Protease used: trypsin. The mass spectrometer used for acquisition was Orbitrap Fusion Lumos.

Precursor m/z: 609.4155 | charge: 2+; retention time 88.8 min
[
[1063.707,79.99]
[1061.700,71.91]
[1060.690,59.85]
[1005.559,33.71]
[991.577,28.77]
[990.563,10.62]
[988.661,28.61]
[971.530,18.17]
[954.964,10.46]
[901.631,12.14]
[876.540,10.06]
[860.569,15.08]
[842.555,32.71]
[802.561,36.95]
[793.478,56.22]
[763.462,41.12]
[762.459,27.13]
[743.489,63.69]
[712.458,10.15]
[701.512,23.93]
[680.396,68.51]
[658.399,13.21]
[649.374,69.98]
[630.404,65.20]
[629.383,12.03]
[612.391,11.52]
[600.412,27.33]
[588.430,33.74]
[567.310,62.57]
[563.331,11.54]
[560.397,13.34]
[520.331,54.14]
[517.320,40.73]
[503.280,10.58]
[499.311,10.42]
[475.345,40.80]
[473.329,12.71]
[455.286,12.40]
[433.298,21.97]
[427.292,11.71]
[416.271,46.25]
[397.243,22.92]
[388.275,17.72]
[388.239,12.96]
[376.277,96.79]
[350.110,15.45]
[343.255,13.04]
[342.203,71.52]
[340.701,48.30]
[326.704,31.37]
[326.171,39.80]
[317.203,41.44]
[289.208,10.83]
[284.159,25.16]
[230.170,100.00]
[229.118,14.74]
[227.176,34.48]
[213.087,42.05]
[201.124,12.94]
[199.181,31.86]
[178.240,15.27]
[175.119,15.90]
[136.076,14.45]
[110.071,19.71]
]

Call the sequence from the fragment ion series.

Neutral mass 1216.816 Da (precursor m/z 609.4155, 2+).

From the C-terminus, the y series, with water plus one proton (19.018) as its origin:
y1 376.277: +357.259 = K(+229.16)
y2 475.345: +99.068 = V
y3 588.430: +113.085 = L/I
y4 701.512: +113.082 = L/I
y5 802.561: +101.049 = T
y6 901.631: +99.070 = V
Delta mass, final y ion to intact peptide (MH+): 316.19 = S with the terminal +229.16

From the N-terminus, the b series, with one proton (1.007) as its origin:
b1 317.203: +316.196 = S with the terminal +229.16
b2 416.271: +99.068 = V
b3 517.320: +101.049 = T
b4 630.404: +113.084 = L/I
b5 743.489: +113.085 = L/I
b6 842.555: +99.066 = V
Going from the last b ion to the whole peptide (MH+ minus water): 357.26 = K(+229.16)

The spectrum matches [TMT6plex]-SVTLLVK[TMT6plex], whose calculated mass is 1216.816 Da. Caveat: nothing in these steps tells L from I.

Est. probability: 0.99
Fragment ions:
230.170,cleaved tag
289.208,a1
317.203,b1
376.277,y1
388.275,a2
416.271,b2
427.292,internal-VTLL
475.345,y2
499.311,b3-H2O
517.320,b3
588.430,y3
600.412,p-H2O 2+
612.391,b4-H2O
630.404,b4
701.512,y4
743.489,b5
802.561,y5
842.555,b6
901.631,y6